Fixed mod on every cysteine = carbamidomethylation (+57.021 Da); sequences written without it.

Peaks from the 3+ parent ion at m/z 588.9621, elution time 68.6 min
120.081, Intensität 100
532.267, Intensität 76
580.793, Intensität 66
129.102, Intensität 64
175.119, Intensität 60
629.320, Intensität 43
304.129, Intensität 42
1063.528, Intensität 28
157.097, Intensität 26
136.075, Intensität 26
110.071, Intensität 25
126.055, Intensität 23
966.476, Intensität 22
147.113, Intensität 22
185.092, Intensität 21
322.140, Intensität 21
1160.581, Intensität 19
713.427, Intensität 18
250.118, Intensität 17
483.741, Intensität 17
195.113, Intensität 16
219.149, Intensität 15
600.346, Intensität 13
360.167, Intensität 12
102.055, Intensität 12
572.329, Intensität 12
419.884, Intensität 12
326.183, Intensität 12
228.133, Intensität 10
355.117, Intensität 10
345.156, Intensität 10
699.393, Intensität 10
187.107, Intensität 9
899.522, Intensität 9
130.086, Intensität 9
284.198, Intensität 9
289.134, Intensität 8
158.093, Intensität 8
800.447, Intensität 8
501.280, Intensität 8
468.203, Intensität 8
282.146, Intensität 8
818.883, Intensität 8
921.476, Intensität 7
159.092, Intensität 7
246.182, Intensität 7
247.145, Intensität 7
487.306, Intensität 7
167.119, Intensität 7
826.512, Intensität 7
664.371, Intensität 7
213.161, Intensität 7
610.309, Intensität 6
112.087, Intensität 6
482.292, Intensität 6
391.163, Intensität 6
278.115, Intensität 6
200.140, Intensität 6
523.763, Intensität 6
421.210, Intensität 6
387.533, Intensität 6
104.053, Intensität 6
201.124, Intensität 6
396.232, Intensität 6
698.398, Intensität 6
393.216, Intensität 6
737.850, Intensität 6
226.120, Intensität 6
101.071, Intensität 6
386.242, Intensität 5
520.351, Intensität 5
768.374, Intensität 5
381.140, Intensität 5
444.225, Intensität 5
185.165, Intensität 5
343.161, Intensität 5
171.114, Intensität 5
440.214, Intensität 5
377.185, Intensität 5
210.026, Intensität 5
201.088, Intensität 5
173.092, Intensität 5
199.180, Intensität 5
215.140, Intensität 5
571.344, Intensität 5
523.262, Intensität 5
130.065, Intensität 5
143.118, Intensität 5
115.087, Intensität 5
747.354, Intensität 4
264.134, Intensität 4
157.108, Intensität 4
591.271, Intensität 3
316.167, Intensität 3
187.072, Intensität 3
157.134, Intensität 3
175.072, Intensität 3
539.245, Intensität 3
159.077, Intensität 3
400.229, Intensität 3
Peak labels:
- 175.119: y1 +R
- 610.309: y5
- 768.374: y7 +AS
- 966.476: y9 +PT
- 483.741: y9++
- 1063.528: y10 +P
- 532.267: y10++
- 1160.581: y11 +P
- 580.793: y11++
- 629.320: y12++ +P
- 175.072: b2 +SS
- 322.140: b3 +F
- 421.210: b4 +V
- 157.108: y1-H2O
- 158.093: y1-NH3
- 523.262: y10-H2O++
- 304.129: b3-H2O
- 393.216: a4
- 157.097: SP-CO internal
- 159.077: AS internal
- 167.119: PP-CO internal
- 173.092: TA internal
- 185.092: SP internal
- 187.107: VS internal
- 195.113: PP internal
- 219.149: FV-CO internal
- 247.145: FV internal
- 264.134: SPP-H2O internal
- 282.146: SPP internal
- 110.071: Imm-H
- 112.087: Imm-R-NH3
- 120.081: Imm-F
- 523.763: y10-H2O++ iso1
Candidate: SSFVSPPPPTASPHSNR
Posterior probability: 0.99
Modified residues: none | Formula: C77H117N23O25 | Calculated mass: 1763.8591 Da | Error: +3.0 ppm | Bonds covered: 10 of 16 | Protein match: Interferon regulatory factor 2-binding protein 2 (IRF2BP2, Q7Z5L9) | Residues: 395-411 | Protein's organism: Homo sapiens | Neutral mass: 1763.864 Da

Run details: The sample analysed here came from Homo sapiens. Recorded for this sample: strain: primary erythroid progenitor (CFU-E) cells; material: whole cell lysate; clinical group: healthy donor; treatment: unstimulated, growth factor deprived; method: label-free LC-MS/MS, Q Exactive. Fragmentation type: HCD.